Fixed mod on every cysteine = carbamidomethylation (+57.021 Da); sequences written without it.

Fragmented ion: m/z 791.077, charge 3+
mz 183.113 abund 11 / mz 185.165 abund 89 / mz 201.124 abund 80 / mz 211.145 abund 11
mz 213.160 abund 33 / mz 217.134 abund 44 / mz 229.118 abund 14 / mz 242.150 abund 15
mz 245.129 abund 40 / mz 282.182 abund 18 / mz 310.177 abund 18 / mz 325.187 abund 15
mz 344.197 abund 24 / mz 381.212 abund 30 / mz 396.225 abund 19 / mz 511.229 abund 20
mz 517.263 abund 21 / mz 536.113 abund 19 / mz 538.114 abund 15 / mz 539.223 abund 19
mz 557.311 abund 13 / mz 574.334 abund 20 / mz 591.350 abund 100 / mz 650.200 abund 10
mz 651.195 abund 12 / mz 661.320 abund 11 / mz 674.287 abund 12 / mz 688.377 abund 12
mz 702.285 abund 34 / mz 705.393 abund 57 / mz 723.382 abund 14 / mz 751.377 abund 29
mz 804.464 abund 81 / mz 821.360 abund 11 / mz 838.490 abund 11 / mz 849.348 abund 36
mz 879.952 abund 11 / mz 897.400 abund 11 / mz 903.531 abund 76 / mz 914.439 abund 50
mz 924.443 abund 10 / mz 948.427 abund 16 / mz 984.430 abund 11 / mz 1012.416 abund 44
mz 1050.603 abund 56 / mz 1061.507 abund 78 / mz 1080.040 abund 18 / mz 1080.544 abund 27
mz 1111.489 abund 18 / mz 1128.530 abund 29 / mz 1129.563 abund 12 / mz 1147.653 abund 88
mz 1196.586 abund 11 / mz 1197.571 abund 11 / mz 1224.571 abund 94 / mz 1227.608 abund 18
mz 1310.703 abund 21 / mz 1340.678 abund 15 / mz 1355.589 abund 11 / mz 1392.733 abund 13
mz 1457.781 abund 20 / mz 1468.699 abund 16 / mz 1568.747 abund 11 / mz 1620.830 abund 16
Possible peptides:
* IVSNEAHYFYPFVVNPLAYK	99%
Modified residues: none
Calculated monoisotopic mass: 2370.2049 Da
Bond coverage: 13 of 19
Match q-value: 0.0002
Protein match: CRISPR-associated protein, CT1132 family (ANACAC_00044, B0M917)
Location: 175-194
Taxon: Anaerostipes caccae
Precursor neutral mass: 2370.209 Da
Marked peaks:
310.177	y2
381.212	y3
591.350	y5
705.393	y6
804.464	y7
903.531	y8
1050.603	y9
1147.653	y10
574.334	y10^2+
1310.703	y11
1457.781	y12
1620.830	y13
1080.040	y18^2+
1129.563	y19^2+
213.160	b2
751.377	b7
914.439	b8
1061.507	b9
1224.571	b10
661.320	b11^2+
1468.699	b12
688.377	y6-17
282.182	b3-18
396.225	b4-18
897.400	b8-17
185.165	a2
723.382	a7
211.145	int PL
217.134	int PF-28
245.129	int PF
325.187	int NPL
344.197	int PFV
557.311	int PFVVN
1080.544	y18^2+ M+1

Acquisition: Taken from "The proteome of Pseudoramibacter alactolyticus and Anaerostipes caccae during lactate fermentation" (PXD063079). The study covers Anaerostipes caccae and Pseudoramibacter alactolyticus. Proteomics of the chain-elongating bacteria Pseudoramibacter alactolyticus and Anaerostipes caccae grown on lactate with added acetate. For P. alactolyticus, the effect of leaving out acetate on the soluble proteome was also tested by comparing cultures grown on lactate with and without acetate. Sample details: material: cells; time: mid-exponential phase. The proteins were cleaved with trypsin. Spectra from Q Exactive, fragmentation method HCD.